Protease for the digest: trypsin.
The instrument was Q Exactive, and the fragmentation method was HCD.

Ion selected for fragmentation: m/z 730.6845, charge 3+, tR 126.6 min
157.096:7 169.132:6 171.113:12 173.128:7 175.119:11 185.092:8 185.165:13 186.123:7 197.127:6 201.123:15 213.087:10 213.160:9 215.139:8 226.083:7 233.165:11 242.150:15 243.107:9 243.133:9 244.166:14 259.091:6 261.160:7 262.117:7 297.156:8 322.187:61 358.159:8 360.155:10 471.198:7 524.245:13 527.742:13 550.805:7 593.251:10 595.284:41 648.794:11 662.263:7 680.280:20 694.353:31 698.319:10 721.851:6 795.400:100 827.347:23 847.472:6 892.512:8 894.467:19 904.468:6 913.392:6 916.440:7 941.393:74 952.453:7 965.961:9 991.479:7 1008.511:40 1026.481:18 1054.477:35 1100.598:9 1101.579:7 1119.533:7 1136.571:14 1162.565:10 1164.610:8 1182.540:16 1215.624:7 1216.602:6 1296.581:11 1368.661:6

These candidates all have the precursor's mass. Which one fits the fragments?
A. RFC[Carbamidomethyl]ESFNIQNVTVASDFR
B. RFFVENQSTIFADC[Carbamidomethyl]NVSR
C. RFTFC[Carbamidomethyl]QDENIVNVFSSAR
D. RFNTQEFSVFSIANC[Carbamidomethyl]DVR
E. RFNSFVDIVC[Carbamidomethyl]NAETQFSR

Best fit: A
Count the b and y ions that match: 19 for A, 2 for B, 1 for C, 1 for D and 2 for E.

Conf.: near certain
Ion assignments: 171.113 (int(VA)); 173.128 (int(VT-CO)); 175.119 (y1+); 201.123 (int(VT)); 242.150 (int(IQ)); 243.107 (int(QN)); 262.117 (int(FN)); 322.187 (y2+); 471.198 (b7++); 524.245 (y4+); 527.742 (b8++); 593.251 (b4+); 595.284 (y5+); 648.794 (b10++); 680.280 (b5+); 694.353 (y6+); 795.400 (y7+); 827.347 (b6+); 894.467 (y8+); 913.392 (a7+); 941.393 (b7+); 991.479 (y9-NH3+); 1008.511 (y9+); 1026.481 (a8+); 1054.477 (b8+); 1119.533 (y10-NH3+); 1136.571 (y10+); 1182.540 (b9+); 1296.581 (b10+)